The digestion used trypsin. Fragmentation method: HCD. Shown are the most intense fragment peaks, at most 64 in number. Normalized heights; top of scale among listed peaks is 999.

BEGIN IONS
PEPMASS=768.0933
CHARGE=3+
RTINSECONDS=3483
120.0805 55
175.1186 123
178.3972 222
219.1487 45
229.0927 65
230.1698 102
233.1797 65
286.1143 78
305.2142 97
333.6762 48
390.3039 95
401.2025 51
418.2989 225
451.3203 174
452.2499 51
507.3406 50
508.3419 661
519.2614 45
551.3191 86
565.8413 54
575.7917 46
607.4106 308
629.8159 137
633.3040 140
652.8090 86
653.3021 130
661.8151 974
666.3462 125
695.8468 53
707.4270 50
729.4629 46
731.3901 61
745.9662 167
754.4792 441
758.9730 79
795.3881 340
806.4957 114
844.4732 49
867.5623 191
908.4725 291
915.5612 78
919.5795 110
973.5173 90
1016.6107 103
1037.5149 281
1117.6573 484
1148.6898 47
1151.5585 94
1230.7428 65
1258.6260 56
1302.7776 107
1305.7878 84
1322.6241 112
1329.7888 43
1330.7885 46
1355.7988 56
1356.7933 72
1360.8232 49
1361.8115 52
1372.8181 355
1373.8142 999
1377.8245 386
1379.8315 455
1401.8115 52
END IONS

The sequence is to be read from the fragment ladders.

The neutral mass of the precursor (m/z 768.0933, 3+) is 2301.258 Da.

The y series is read from the C-terminus and starts from water plus a proton (19.018):
y1 451.3203: +432.3025 = K(+304.21)
y2 508.3419: +57.0216 = G
y3 607.4106: +99.0687 = V
y4 754.4792: +147.0686 = F
y5 867.5623: +113.0831 = L/I
How far from the last y ion to MH+? 1434.70 = residues not identified by this step

b ions read from the N-terminal end; the starting point is a proton (1.007):
b1 452.2499: +451.2426 = M(+15.99) with the terminal +304.21
b2 551.3191: +99.0692 = V
b3 666.3462: +115.0271 = D
b4 795.3881: +129.0419 = E
b5 908.4725: +113.0844 = L/I
b6 1037.5149: +129.0424 = E
b7 1151.5585: +114.0436 = N
b9 1322.6241: +171.0656 = a gap that could be G + N

From b 1322.6241, y 867.5623 and the neutral mass: 113.09 = L/I

So far the sequence reads (tmtpro)-M(ox)VDELEN[gap 171.0656]LLFVGK(tmtpro), with masses in place of the unread parts. Each L may be isoleucine.

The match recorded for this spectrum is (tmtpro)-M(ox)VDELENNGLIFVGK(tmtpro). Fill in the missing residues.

171.0656 = NG (calculated 171.064)
Its calculated mass is 2301.254 Da, and the precursor gives 2301.258.

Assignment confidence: near certain
Explained peaks: y2 508.34 | y4 754.48 | b4 795.39 | y3 607.41 | b5 908.47 | b6 1037.51 | y5 867.56 | y1 451.32 | b3 666.35 | b9 1322.62 | intact tag 305.21 | b7 1151.56 | b6-CH4SO 973.52 | b2 551.32 | int. NNG 286.11 | b4-CH4SO 731.39 | b9-CH4SO 1258.63 | Imm-F 120.08 | b1 452.25 | b5-CH4SO 844.47